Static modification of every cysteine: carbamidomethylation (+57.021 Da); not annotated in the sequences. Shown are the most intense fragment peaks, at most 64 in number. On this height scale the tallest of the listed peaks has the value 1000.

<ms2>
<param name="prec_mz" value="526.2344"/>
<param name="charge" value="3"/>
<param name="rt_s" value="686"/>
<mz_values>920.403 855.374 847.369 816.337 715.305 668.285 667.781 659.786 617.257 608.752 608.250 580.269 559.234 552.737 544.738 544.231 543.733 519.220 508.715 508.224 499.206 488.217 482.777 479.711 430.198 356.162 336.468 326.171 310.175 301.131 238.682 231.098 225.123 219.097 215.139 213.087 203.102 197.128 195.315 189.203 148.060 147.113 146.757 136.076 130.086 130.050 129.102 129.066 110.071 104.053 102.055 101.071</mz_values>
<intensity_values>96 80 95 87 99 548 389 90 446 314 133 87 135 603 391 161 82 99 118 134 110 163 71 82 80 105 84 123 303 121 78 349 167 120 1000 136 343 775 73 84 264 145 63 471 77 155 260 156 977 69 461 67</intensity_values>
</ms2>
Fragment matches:
- 148.060: y1
- 219.097: y2
- 519.220: y4
- 847.369: y7
- 488.217: y8²⁺
- 552.737: y9²⁺
- 617.257: y10²⁺
- 667.781: y11²⁺
- 130.050: y1-H2O
- 543.733: y9-H2O²⁺
- 544.231: y9-NH3²⁺
- 608.250: y10-H2O²⁺
- 608.752: y10-NH3²⁺
- 225.123: b2-H2O
- 326.171: b3-H2O
- 102.055: a1
- 215.139: a2
- 203.102: internal-TE-CO
- 213.087: internal-TE-H2O
- 231.098: internal-TE
- 301.131: internal-YH
- 101.071: Imm-Q
- 110.071: Imm-H
- 136.076: Imm-Y
- 668.285: y11²⁺+i
Call: ELTEEQGRDYHAE
Conf.: 99%
Lower-ranked matches: n/a
Modifications: none
Calculated monoisotopic mass: 1575.6801 Da
Explained intensity: 66%
Taxon: Homo sapiens

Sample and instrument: Sample organism: Homo sapiens. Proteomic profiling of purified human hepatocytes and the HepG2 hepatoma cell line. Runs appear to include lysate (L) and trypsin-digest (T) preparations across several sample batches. The sample: method: Q Exactive, LC-MS/MS. The method of fragmentation was HCD.